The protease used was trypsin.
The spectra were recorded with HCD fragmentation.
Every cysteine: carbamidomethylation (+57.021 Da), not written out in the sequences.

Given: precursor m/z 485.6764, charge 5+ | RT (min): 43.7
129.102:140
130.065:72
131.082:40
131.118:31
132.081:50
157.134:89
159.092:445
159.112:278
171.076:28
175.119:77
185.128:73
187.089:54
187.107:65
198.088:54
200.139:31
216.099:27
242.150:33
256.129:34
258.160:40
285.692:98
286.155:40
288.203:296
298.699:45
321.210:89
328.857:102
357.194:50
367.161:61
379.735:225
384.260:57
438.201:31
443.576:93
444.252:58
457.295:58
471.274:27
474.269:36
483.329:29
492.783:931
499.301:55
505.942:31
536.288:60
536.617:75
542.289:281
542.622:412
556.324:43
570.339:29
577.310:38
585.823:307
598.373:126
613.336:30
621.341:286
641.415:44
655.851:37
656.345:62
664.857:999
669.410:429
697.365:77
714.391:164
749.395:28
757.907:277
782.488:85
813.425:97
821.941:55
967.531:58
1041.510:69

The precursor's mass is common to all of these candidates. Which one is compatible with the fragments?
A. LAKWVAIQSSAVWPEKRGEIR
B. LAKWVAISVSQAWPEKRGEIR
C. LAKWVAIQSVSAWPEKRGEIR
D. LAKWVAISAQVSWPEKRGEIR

Selected: C, LAKWVAIQSVSAWPEKRGEIR.

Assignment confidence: very high, 99%
Ions assigned: {"y1": 175.119, "y2": 288.203, "y4": 474.269, "y6^2": 379.735, "y7^2": 444.252, "y8^2": 492.783, "y8^3": 328.857, "y9^2": 585.823, "y10^2": 621.341, "y11^2": 664.857, "y11^3": 443.576, "y12^2": 714.391, "y13^2": 757.907, "y14^2": 821.941, "b2": 185.128, "b4": 499.301, "b5": 598.373, "b6": 669.410, "b7": 782.488, "y5-17": 613.336, "y8-17": 967.531, "y9-17^2": 577.310, "y11-18^2": 655.851, "y11-17^2": 656.345, "y13-17^2": 749.395, "y14-17^2": 813.425, "a2": 157.134, "a6": 641.415, "int. SV-28": 159.112, "int. SV": 187.107, "int. QS-18": 198.088, "int. AK": 200.139, "int. QS": 216.099, "int. IQ": 242.150, "int. WV-28": 258.160, "int. WV": 286.155, "int. WVA": 357.194, "int. PEKRGE": 697.365, "imm W": 159.092}